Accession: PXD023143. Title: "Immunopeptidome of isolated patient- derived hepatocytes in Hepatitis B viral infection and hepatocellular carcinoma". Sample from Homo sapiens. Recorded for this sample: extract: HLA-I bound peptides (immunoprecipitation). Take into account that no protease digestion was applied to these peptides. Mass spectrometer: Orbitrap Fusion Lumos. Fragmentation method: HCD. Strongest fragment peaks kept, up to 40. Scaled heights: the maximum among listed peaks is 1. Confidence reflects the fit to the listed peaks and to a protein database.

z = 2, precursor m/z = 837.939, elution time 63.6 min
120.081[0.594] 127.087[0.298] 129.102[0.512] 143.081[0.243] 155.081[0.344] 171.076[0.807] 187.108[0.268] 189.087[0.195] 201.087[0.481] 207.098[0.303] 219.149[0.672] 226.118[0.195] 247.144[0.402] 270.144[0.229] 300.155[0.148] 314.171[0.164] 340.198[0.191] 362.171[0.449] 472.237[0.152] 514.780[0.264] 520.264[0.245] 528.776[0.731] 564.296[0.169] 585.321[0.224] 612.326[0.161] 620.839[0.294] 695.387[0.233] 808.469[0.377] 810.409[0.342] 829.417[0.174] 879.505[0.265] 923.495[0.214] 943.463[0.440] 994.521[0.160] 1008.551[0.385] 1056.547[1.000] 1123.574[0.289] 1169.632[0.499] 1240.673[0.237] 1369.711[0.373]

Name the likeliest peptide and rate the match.
1. FVDPNKQNLIAEVST (prob. 99%)

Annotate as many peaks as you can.
  1056.547 b9+
  528.776 b9++
  219.149 a2+
  120.081 Imm-F
  1169.632 b10+
  201.087 int(AE)
  362.171 b3+
  943.463 b8+
  247.144 b2+
  1369.711 b12+
  207.098 y2+
  620.839 b11++
  187.108 int(VS)
  520.264 b9-NH3++
  1240.673 b11+
  695.387 int(PNKQNL)
  585.321 b10++
  189.087 y2-H2O+
  340.198 int(PNK)
  829.417 b7+
  314.171 int(IAE)
  612.326 b11-NH3++
  472.237 b8++
  300.155 int(AEV)

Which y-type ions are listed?
y2.

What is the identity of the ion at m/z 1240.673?
The signal at m/z 1240.673 corresponds to b11+, namely the first 11 residues (FVDPNKQNLIA), charge 1+.

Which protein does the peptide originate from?
Carbamoyl-phosphate synthase [ammonia], mitochondrial (CPS1, P31327), residues 192 to 206.

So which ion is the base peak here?
The ion b9+ gives the peak at m/z 1056.547; it corresponds to the first 9 residues (FVDPNKQNL), charge 1+.